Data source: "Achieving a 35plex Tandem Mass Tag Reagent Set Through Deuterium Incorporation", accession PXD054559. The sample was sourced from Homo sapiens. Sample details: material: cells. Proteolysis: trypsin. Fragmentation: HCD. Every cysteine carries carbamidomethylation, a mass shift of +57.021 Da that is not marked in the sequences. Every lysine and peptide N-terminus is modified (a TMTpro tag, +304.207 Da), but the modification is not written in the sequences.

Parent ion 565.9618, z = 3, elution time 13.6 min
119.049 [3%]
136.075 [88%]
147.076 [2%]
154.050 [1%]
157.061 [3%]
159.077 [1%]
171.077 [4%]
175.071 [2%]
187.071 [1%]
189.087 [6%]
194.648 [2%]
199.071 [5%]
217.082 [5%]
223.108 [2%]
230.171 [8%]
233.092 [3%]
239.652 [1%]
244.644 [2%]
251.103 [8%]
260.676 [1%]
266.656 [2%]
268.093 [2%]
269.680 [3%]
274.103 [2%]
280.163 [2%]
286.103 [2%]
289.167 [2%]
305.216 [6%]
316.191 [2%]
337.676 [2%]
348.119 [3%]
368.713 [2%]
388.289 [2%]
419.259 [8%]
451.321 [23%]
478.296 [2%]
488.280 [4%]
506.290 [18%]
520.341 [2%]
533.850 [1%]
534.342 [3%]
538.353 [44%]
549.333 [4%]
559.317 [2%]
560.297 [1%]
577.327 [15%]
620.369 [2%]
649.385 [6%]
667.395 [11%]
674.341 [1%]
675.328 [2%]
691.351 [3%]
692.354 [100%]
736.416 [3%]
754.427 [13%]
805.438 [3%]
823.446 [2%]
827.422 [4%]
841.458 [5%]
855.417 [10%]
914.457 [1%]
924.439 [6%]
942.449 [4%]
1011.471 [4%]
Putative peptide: NSADYSSESK (prob. 99%)
Theoretical neutral mass: 1694.8608 Da | Precursor mass error: +1.6 ppm | Explained intensity: 89% | Bond coverage: 9 of 9 | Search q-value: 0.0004 | Protein: Transducin-like enhancer protein 4 (TLE4, Q04727) | Taxon: Homo sapiens | Neutral mass: 1694.864 Da | Order not shown by the fragments: none
Peak labels: y(1) 451.321; y(2) 538.353; y(2)++ 269.680; y(3) 667.395; y(4) 754.427; y(5) 841.458; b(1) 419.259; b(2) 506.290; b(3) 577.327; b(4) 692.354; b(5) 855.417; b(6) 942.449; y(2)-H2O 520.341; y(2)-H2O++ 260.676; y(3)-H2O 649.385; y(4)-H2O 736.416; y(4)-H2O++ 368.713; y(5)-H2O 823.446; b(2)-H2O 488.280; b(3)-H2O 559.317; b(4)-H2O 674.341; b(4)-NH3 675.328; b(6)-H2O 924.439; b(7)-H2O 1011.471; a(2) 478.296; a(3) 549.333; a(5) 827.422; a(6) 914.457; internal SS-CO 147.076; internal SS-H2O 157.061; internal SA 159.077; internal SS 175.071; internal AD 187.071; internal SE-CO 189.087; internal SE-H2O 199.071; internal SE 217.082; internal YS-CO 223.108; internal YS-H2O 233.092; internal YS 251.103; internal SAD 274.103; immonium Y 136.075; whole tag 305.216